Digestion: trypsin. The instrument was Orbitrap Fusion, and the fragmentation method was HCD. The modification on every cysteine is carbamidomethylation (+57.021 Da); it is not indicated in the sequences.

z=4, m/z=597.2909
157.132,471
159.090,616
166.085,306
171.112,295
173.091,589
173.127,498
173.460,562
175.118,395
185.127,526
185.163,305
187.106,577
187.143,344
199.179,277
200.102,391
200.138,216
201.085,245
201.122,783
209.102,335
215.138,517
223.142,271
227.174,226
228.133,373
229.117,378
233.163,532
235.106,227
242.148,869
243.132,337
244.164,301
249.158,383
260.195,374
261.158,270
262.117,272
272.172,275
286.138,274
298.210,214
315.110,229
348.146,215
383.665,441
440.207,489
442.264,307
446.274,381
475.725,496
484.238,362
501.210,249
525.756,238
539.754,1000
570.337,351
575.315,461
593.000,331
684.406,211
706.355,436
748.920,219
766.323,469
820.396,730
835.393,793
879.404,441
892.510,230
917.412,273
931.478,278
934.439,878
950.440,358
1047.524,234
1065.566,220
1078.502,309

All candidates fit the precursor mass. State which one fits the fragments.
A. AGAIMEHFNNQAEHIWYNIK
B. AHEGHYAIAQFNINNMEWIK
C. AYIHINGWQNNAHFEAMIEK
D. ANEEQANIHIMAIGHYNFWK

The answer is B. Ion types: b and y; matched: 2 for A, 17 for B, 2 for C and 0 for D.

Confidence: very strong
Peak identities:
260.195 → y2
446.274 → y3
575.315 → y4
706.355 → y5
820.396 → y6
934.439 → y7
1047.524 → y8
209.102 → b2
348.146 → b6 2+
766.323 → b7
383.665 → b7 2+
879.404 → b8
440.207 → b8 2+
950.440 → b9
475.725 → b9 2+
1078.502 → b10
539.754 → b10 2+
917.412 → y7-NH3
159.090 → immonium W